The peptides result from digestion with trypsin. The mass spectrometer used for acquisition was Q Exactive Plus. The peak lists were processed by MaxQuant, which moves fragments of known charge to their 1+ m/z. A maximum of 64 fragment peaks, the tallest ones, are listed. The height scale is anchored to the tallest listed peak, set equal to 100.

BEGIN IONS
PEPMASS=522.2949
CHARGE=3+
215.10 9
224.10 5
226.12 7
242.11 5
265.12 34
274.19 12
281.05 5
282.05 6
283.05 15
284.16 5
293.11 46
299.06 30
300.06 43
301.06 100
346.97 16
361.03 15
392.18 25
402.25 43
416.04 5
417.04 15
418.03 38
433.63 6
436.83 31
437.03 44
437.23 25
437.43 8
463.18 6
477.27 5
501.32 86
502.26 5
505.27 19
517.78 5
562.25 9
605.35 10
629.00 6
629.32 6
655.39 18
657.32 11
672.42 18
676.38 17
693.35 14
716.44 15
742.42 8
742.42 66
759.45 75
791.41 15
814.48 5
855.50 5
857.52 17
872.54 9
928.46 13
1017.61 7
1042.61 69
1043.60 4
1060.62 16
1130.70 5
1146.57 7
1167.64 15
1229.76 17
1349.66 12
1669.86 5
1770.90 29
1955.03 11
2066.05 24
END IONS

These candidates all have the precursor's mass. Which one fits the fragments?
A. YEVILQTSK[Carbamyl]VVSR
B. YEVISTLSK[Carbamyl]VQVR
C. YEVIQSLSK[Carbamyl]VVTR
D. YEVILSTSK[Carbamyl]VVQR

YEVISTLSK[Carbamyl]VQVR, option B.

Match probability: 0.90
Annotation: 265.12 a2, 274.19 y2, 293.11 b2, 392.18 b3, 402.25 y3, 477.27 a4, 501.32 y4, 505.27 b4, 655.39 y5-NH3, 672.42 y5, 693.35 b6, 742.42 y6-NH3, 759.45 y6, 855.50 y7-NH3, 872.54 y7, 1043.60 y9-NH3, 1060.62 y9